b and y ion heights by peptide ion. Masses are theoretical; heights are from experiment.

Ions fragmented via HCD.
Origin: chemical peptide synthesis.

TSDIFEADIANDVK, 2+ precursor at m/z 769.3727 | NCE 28
```
1121.547(100) "y10"
304.114(79) "b3"
974.479(56) "y9"
845.436(48) "y8"
774.399(25) "y7"
546.288(18) "y5"
417.198(17) "b4"
659.372(16) "y6"
475.251(11) "y4"
1234.631(10) "y11"
1349.658(10) "y12"
189.087(8) "b2"
246.181(7) "y2"
564.266(7) "b5"
147.113(4) "y1"
361.208(4) "y3"
693.309(4) "b6"
879.373(4) "b8"
561.277(2) "y10²⁺"
764.346(2) "b7"
```

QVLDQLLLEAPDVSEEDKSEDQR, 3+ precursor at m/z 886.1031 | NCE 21
```
923.919(100) "y16²⁺"
867.377(94) "y15²⁺"
980.461(87) "y17²⁺"
802.855(65) "y14²⁺"
1215.088(53) "y21²⁺"
767.337(42) "y13²⁺"
1037.003(29) "y18²⁺"
1158.546(26) "y20²⁺"
228.134(23) "b2"
303.178(23) "y2"
697.388(16) "b6"
1101.032(15) "y19²⁺"
341.218(10) "b3"
456.245(9) "b4"
923.556(9) "b8"
1177.566(9) "b21²⁺"
1052.599(7) "b9"
584.304(6) "b5"
1123.636(5) "b10"
661.297(3) "y11²⁺"
175.119(2) "y1"
547.247(2) "y4"
611.763(2) "y10²⁺"
1533.666(2) "y13"
```

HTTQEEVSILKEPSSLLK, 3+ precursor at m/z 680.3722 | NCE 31
```
239.114(100) "b2"
901.535(100) "y8"
644.398(95) "y6"
147.113(76) "y1"
773.440(68) "y7"
890.460(48) "b16²⁺"
833.918(45) "b15²⁺"
726.305(44) "b6"
1014.619(40) "y9"
901.001(39) "y16²⁺"
912.406(39) "b8"
825.374(38) "b7"
260.197(36) "y2"
1025.490(32) "b9"
1138.574(26) "b10"
951.525(22) "y17²⁺"
698.359(21) "b12²⁺"
597.263(20) "b5"
451.271(18) "y8²⁺"
790.402(17) "b14²⁺"
456.707(16) "b8²⁺"
1214.735(15) "y11"
507.813(14) "y9²⁺"
607.871(14) "y11²⁺"
187.144(11) "y3²⁺"
413.190(11) "b7²⁺"
947.002(9) "b17²⁺"
299.135(8) "b5²⁺"
657.406(8) "y12²⁺"
1313.804(7) "y12"
373.281(6) "y3"
1127.703(6) "y10"
513.249(5) "b9²⁺"
721.927(5) "y13²⁺"
```

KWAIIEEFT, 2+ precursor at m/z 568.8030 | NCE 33
```
870.472(100) "b7"
120.066(92) "y1"
267.134(59) "y2"
741.429(50) "b6"
612.387(47) "b5"
499.303(41) "b4"
1017.540(16) "b8"
386.219(14) "b3"
315.182(9) "b2"
396.177(2) "y3"
525.219(2) "y4"
```

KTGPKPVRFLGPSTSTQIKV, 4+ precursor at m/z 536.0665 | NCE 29
```
591.361(100) "b11²⁺"
675.404(59) "y6"
683.404(51) "b13²⁺"
588.372(42) "y5"
246.181(33) "y2"
733.928(26) "b14²⁺"
487.324(23) "y4"
359.265(22) "y3"
777.444(19) "b15²⁺"
776.451(17) "y7"
455.938(15) "b13³⁺"
891.997(13) "b17²⁺"
118.086(12) "y1"
294.689(10) "y5²⁺"
426.928(10) "b12³⁺"
512.319(10) "b5"
671.721(10) "y19³⁺"
863.483(10) "y8"
394.577(9) "b11³⁺"
815.470(9) "y15²⁺"
338.205(8) "y6²⁺"
388.729(6) "y7²⁺"
562.851(6) "b10²⁺"
827.967(6) "b16²⁺"
480.772(5) "y9²⁺"
256.663(4) "b5²⁺"
489.621(4) "b14³⁺"
543.982(4) "y15³⁺"
230.150(3) "b2"
244.166(3) "y4²⁺"
384.224(3) "b4"
552.314(3) "b16³⁺"
638.039(3) "y18³⁺"
639.888(3) "b12²⁺"
717.409(3) "y13²⁺"
948.539(3) "b18²⁺"
478.609(1) "y13³⁺"
```

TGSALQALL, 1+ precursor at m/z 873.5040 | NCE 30
```
629.325(100) "b7"
430.230(73) "b5"
317.146(53) "b4"
558.288(32) "b6"
742.409(26) "b8"
246.108(20) "b3"
```

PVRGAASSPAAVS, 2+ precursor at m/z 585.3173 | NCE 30
```
447.743(100) "b10²⁺"
483.262(75) "b11²⁺"
965.516(67) "b11"
726.389(29) "b8"
205.118(22) "y2"
894.479(22) "b10"
412.225(18) "b9²⁺"
532.796(11) "b12²⁺"
444.245(7) "y5"
363.698(5) "b8²⁺"
552.325(5) "b6"
639.357(5) "b7"
106.050(2) "y1"
197.128(1) "b2"
276.155(1) "y3"
```

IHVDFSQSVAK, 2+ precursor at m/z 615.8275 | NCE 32
```
251.150(100) "b2"
559.285(88) "y10²⁺"
980.505(76) "y9"
881.436(47) "y8"
350.219(24) "b3"
147.113(17) "y1"
218.150(17) "y2"
766.409(15) "y7"
404.250(9) "y4"
619.341(8) "y6"
317.218(5) "y3"
465.246(5) "b4"
914.437(5) "b8"
532.309(3) "y5"
612.314(3) "b5"
699.346(2) "b6"
827.405(2) "b7"
1013.505(2) "b9"
1084.542(2) "b10"
1117.564(2) "y10"
350.177(1) "b6²⁺"
457.722(1) "b8²⁺"
```